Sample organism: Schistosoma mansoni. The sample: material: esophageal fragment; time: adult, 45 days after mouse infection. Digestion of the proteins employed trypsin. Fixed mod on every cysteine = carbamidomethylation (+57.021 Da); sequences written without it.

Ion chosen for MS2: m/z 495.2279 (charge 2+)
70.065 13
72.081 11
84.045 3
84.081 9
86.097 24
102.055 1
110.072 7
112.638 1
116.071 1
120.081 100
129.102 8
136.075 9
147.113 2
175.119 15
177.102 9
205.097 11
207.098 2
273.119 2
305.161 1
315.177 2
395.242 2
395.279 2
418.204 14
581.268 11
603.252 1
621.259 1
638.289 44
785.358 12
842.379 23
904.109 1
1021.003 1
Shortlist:
- FGFGYGADR (0.99)
PTMs: none
Monoisotopic mass: 988.4403 Da
Matched intensity: 73%
Cleavages seen: 6 of 8
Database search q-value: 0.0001
Assigned peaks:
  120.081 F immonium
  136.075 Y immonium
  175.119 y1
  177.102 a2
  205.097 b2
  273.119 y2-NH3
  418.204 y4
  581.268 y5
  621.259 y6-NH3
  638.289 y6
  785.358 y7
  842.379 y8